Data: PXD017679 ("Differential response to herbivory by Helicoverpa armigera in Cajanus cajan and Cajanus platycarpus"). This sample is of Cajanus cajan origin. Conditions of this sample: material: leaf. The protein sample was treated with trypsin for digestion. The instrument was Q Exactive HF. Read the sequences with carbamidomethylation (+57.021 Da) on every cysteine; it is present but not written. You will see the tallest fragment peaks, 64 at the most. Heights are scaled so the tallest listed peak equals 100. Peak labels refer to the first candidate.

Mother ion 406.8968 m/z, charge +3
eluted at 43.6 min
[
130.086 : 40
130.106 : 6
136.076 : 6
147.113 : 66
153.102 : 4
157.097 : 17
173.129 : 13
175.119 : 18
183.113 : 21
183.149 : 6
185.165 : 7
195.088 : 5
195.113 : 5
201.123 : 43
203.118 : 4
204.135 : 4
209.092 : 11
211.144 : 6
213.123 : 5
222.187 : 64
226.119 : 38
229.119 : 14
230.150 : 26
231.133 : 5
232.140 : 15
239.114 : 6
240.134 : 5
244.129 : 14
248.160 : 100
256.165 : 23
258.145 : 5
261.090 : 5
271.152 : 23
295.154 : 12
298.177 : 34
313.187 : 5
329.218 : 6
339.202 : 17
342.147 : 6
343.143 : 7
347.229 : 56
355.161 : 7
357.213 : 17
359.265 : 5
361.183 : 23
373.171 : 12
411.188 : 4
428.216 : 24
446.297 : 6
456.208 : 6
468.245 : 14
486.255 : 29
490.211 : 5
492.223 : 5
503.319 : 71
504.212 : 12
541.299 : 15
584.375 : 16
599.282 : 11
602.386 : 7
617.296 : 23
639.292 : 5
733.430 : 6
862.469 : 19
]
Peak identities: y1 +K = 147.113 | y2 +T = 248.160 | y3 +V = 347.229 | y4 +V = 446.297 | y5 +G = 503.319 | y6 +V = 602.386 | y7 +M = 733.430 | y8 +E = 862.469 | b2 +LD = 229.119 | b3 +K = 357.213 | b4 +E = 486.255 | b5 +M = 617.296 | y1-NH3 = 130.086 | y2-H2O = 230.150 | y2-NH3 = 231.133 | y6-H2O = 584.375 | b3-H2O = 339.202 | b4-H2O = 468.245 | b5-H2O = 599.282 | b8-NH3++ = 428.216 | a2 = 201.123 | a3 = 329.218 | int. VG = 157.097 | int. KE-H2O = 240.134 | int. DK = 244.129 | int. VGV = 256.165 | int. KE = 258.145 | int. EM = 261.090 | int. DKE-H2O = 355.161 | int. DKE = 373.171 | int. DKEM = 504.212
Best hit: LDKEMVGVVTK
Certainty: near certain, 99%
Close rivals: none
Formula: C53H95N13O17S
Calculated monoisotopic mass: 1217.6690 Da
Matched intensity: 64%
Bond coverage: 9 of 10
Species: Cajanus cajan
Observed mass: 1217.669 Da
Stretches of unproven order: L1-D2